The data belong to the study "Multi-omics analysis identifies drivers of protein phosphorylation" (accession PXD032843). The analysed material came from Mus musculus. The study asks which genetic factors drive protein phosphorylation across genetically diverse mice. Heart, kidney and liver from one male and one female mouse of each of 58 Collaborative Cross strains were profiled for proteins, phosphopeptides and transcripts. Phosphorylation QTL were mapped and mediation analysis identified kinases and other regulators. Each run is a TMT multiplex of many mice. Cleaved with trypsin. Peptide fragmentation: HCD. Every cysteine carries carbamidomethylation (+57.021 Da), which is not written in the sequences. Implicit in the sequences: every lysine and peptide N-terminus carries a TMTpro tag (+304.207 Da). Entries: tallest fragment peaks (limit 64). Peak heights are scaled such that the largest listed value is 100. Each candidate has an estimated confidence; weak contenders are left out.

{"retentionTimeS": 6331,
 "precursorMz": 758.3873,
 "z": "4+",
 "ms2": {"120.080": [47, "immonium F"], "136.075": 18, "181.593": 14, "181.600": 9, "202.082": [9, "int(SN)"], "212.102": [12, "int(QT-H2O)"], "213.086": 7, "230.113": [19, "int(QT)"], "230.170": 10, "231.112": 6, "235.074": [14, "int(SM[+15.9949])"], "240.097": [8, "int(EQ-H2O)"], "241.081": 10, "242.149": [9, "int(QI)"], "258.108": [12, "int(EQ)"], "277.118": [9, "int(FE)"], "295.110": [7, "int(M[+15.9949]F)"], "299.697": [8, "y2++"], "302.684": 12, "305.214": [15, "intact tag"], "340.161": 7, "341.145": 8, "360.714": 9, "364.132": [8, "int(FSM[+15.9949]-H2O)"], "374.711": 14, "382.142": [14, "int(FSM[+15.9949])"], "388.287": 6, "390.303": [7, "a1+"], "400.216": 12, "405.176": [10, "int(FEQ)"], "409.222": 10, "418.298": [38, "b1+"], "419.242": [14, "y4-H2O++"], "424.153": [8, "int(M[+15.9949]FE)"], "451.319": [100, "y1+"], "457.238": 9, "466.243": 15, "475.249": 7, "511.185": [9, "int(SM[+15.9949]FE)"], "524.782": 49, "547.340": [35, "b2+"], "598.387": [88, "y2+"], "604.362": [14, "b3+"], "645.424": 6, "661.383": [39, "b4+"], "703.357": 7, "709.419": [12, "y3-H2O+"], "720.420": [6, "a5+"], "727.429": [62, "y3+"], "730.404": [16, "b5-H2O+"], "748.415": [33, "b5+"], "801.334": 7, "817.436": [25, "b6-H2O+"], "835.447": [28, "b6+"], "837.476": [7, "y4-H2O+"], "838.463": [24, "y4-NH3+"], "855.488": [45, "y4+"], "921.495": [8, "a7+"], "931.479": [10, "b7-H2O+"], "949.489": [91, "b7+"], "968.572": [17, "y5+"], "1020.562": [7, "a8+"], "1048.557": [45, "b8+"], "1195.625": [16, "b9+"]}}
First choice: IEGGSSNVFSM[+15.9949]FEQTQIQEFK [high, 99%]
Molecular formula: C122[13C]14H210N28[15N]4O43S
Intensity explained: 80%
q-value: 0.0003
Observed mass: 3029.520 Da
Residues the ladder does not order: S10-Q16